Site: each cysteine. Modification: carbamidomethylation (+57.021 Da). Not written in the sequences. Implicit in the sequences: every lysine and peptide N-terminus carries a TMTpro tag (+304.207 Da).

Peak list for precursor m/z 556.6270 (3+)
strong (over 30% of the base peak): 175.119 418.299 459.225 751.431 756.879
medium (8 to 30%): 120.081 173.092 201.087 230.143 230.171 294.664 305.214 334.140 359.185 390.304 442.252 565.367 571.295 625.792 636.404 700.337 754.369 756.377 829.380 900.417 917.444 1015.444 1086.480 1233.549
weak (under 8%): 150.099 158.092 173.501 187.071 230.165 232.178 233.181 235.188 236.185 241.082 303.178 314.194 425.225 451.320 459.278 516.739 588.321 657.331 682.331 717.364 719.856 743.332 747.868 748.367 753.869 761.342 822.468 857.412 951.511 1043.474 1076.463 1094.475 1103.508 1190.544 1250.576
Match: LFADAEEEQRR
Confidence in the match: firm
Other possibilities: -
PTMs: only the fixed ones
Precursor error: -0.5 ppm
Explained intensity: 73%
Source protein: Vesicle-fusing ATPase (Nsf, Q9QUL6)
Protein positions: 305-315
Precursor neutral mass: 1666.859 Da
Stretches of unproven order: Q9-R10
Peak labels: 175.12 (y1), 459.28 (y3), 230.14 (y3^2), 588.32 (y4), 294.66 (y4^2), 717.36 (y5), 359.19 (y5^2), 917.44 (y7), 459.23 (y7^2), 516.74 (y8^2), 1103.51 (y9), 1250.58 (y10), 625.79 (y10^2), 418.30 (b1), 565.37 (b2), 636.40 (b3), 751.43 (b4), 822.47 (b5), 951.51 (b6), 158.09 (y1-NH3), 314.19 (y2-NH3), 442.25 (y3-NH3), 571.30 (y4-NH3), 700.34 (y5-NH3), 829.38 (y6-NH3), 900.42 (y7-NH3), 1015.44 (y8-NH3), 1086.48 (y9-NH3), 1233.55 (y10-NH3), 390.30 (a1), 173.09 (internal-AE-CO), 187.07 (internal-AD), 201.09 (internal-AE), 334.14 (internal-FAD), 120.08 (immonium F), 305.21 (cleaved tag)

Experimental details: This one is from Rattus norvegicus. The sample: material: whole brain. Proteolytic enzyme: trypsin. For these measurements the instrument was Orbitrap Fusion and fragmentation was done by HCD.